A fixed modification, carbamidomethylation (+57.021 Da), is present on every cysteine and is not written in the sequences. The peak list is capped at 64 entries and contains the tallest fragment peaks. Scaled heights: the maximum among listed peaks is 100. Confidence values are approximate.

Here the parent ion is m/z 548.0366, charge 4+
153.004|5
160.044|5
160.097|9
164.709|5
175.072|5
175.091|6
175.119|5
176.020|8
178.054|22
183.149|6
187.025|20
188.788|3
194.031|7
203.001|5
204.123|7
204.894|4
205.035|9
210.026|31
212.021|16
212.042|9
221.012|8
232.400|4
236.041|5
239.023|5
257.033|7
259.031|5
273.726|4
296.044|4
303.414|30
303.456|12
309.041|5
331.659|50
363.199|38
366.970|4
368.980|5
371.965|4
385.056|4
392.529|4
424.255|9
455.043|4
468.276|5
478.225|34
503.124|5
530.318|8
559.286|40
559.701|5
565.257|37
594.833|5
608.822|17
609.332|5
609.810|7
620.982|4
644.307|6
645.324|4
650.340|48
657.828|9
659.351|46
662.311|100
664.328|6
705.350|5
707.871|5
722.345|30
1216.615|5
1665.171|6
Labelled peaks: 175.119 (y1) | 363.199 (y3) | 478.225 (y4) | 565.257 (y5) | 662.311 (y6) | 331.659 (y6^2) | 175.072 (b2) | 559.286 (b10^2) | 608.822 (b11^2) | 659.351 (b12^2) | 707.871 (b13^2) | 650.340 (b12-H2O^2)
Peptide call: SSMKIGRIEDVTPIPSDSTR (confident, 99%)
Chemical formula: C91H157N27O33S; Residues whose order the peaks leave open: M3-D10, S18-T19

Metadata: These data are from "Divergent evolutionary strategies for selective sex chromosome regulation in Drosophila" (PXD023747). The sample under study is from Drosophila virilis. Sample conditions: treatment: FLAG pull-down of MSL2vir-FLAG; extract: anti-FLAG affinity purification, on-bead tryptic digest. The peptides come from proteins digested with trypsin. Peptides were fragmented with HCD and the spectra were recorded on Q Exactive HF.